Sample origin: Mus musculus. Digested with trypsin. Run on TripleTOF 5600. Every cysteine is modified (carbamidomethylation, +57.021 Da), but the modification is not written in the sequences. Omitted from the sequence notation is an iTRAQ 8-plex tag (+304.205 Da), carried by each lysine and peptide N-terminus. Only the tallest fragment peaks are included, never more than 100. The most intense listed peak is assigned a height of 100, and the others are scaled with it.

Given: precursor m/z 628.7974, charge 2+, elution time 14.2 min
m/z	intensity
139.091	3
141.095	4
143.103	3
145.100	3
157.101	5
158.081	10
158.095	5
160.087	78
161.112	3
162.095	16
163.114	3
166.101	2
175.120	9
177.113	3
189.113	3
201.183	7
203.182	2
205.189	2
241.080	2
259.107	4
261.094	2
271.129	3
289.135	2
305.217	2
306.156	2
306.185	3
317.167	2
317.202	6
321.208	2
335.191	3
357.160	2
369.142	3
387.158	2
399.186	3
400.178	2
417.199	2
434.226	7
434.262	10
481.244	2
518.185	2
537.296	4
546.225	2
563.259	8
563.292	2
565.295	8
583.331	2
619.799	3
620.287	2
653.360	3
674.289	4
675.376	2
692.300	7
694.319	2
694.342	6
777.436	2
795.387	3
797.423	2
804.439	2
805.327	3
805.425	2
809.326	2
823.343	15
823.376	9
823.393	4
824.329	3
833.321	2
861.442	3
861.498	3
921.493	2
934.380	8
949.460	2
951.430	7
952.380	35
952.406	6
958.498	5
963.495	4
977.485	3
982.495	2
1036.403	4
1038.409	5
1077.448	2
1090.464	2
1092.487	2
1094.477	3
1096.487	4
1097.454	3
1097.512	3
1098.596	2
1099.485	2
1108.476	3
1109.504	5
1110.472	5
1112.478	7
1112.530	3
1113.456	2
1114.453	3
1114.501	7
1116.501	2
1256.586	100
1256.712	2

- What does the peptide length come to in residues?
  Its length is 7 residues.

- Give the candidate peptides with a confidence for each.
  EMEEQMR
Confidence: almost certain

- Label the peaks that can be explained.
  - y1, 175.120
- y2, 306.156
- y3, 434.226
- y4, 563.259
- y5, 692.300
- y6, 823.343
- b1, 434.262
- b2, 565.295
- b3, 694.342
- b4, 823.376
- b5, 951.430
- y1-NH3, 158.095
- y2-NH3, 289.135
- y3-NH3, 417.199
- y4-NH3, 546.225
- y5-H2O, 674.289
- y6-H2O, 805.327
- a2, 537.296
- a4, 795.387
- parent-H2O 2+, 619.799
- parent-NH3 2+, 620.287
- parent, 1256.586

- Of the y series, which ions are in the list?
  y1, y2, y3, y4, y5 and y6.

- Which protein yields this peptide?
  Splicing factor, proline- and glutamine-rich (Sfpq, Q8VIJ6), residues 576 to 582.

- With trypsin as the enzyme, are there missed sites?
  Zero.

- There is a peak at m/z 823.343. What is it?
  For m/z 823.343, the assignment is y6: the last 6 residues (MEEQMR), charge 1+.